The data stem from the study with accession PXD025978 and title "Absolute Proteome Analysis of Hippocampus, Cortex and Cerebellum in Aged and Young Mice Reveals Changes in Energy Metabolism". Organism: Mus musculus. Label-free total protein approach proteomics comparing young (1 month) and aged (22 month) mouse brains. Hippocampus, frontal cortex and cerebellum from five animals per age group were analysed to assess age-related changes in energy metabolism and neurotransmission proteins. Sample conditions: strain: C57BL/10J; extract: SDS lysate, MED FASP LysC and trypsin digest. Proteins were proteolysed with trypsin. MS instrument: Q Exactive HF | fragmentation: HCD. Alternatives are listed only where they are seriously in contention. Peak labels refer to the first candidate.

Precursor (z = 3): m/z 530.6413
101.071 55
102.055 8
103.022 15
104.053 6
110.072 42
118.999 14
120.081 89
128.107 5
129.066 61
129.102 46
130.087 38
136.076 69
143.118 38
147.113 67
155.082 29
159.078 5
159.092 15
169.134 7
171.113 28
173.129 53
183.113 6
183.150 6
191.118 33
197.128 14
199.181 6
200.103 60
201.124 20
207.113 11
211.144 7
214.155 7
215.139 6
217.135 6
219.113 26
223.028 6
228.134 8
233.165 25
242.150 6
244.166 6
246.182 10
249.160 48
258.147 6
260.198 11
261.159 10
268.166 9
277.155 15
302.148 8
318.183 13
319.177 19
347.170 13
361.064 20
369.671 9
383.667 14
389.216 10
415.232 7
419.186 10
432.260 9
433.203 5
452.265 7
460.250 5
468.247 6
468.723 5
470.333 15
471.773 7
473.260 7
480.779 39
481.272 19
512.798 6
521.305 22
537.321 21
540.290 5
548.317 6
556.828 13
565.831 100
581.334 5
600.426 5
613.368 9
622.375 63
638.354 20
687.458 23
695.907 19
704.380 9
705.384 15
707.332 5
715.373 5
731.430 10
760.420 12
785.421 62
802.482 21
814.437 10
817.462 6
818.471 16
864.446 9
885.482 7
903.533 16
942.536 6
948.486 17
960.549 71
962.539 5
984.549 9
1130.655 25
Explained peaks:
- a2, 101.07
- F immonium, 120.08
- b2, 129.07
- y1-H2O, 129.10
- y1-NH3, 130.09
- int. LG-CO, 143.12
- y1, 147.11
- int. GT, 159.08
- int. LG, 171.11
- y3++, 173.13
- int. AF-CO, 191.12
- b3, 200.10
- int. AF, 219.11
- int. GLG, 228.13
- int. FL-CO, 233.17
- y2, 246.18
- int. FL, 261.16
- int. FLG, 318.18
- a4, 319.18
- b4, 347.17
- int. AFLG, 389.22
- y8++, 452.27
- y9-H2O++, 471.77
- y9++, 480.78
- y10++, 537.32
- y11-H2O++, 556.83
- y11++, 565.83
- y5, 600.43
- y12-H2O++, 613.37
- y12++, 622.38
- y6, 687.46
- y13++, 695.91
- y14++, 731.43
- y7, 802.48
- y8, 903.53
- y9-H2O, 942.54
- y9, 960.55
- y11, 1130.66
Proposed peptide: GAAFLGLGTDSVRVVK
Confidence: 0.99
PTMs: none | Calculated monoisotopic mass: 1588.8937 Da | Error: +5.3 ppm | Intensity explained: 59% | Species: Mus musculus | Order not shown by the fragments: G1-A2, V12-R13